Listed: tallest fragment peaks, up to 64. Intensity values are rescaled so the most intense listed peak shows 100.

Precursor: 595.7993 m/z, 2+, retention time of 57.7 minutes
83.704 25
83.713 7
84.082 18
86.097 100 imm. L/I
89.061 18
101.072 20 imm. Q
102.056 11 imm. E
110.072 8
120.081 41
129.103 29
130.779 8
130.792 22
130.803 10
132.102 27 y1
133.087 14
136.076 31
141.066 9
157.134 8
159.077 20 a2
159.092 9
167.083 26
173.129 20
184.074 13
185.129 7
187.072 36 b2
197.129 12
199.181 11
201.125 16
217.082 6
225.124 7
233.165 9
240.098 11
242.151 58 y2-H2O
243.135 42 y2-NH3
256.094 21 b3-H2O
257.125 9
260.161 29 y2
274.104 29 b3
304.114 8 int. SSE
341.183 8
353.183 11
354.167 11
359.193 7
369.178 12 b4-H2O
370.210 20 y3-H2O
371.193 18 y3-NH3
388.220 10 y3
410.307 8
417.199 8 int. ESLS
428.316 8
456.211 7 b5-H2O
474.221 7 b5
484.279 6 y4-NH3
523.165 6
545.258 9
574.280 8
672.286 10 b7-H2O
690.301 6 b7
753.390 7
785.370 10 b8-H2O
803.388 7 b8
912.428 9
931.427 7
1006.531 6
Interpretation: GESLSSELQQL (confidence 0.99)
PTMs: none
Monoisotopic mass: 1189.5826 Da
Precursor error: +1.2 ppm
Bonds covered: 7 of 10
Protein's organism: Homo sapiens

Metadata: Organism of origin: Homo sapiens. Sample details: strain: hiPSC22; material: cells; treatment: interferon gamma; dose: 40 ng/mL; time: 72 hours; extract: MHC class I immunoprecipitation (W6/32). Protease: none. Instrument: Q Exactive HF.